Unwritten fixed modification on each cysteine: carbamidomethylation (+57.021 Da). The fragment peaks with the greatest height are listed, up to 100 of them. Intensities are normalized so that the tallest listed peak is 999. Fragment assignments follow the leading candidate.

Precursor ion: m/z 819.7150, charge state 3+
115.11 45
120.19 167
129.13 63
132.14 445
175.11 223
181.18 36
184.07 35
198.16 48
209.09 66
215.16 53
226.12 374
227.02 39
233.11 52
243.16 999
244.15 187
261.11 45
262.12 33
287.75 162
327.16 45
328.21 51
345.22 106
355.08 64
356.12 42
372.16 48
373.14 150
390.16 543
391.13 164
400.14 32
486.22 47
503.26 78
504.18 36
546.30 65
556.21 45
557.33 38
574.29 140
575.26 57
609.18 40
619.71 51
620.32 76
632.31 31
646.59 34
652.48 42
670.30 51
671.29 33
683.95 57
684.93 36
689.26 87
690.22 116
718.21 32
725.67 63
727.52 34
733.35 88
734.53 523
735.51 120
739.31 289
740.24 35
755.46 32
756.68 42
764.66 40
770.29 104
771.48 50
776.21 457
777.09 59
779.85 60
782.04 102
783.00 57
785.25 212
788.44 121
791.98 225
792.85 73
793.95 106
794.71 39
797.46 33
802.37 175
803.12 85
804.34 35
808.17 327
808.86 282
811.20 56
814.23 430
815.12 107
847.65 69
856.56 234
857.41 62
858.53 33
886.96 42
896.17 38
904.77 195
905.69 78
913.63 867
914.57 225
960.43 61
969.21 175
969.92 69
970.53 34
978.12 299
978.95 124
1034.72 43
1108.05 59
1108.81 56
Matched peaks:
  243.16 b_2
  913.63 y_15++
  390.16 b_3
  734.53 y_12++
  226.12 b_2-NH3
  978.12 y_16++
  739.31 y_18+++
  856.56 y_14++
  791.98 y_13++
  175.11 y_1
  120.19 imm. F
  391.13 b_3 13C
  287.75 y_4++
  373.14 b_3-NH3
  574.29 y_4
  690.22 y_17+++
  345.22 y_5++
  782.04 y_19+++
  689.26 y_5
  503.26 b_4
  1108.05 y_18++
  575.26 y_4 13C
  215.16 a_2
  372.16 b_3-H2O
  1034.72 y_17++
  727.52 b_12++
  632.31 b_5
Sequence: NQFLENEDTKFSLSDDQRDR - confident, 99%
Molecular formula: C102H157N31O40; Error: +1.1 ppm; Share of listed intensity explained: 48%; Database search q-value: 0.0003

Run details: The digestion used trypsin. Fragmentation = HCD. Fragment tolerance: 0.5 m/z.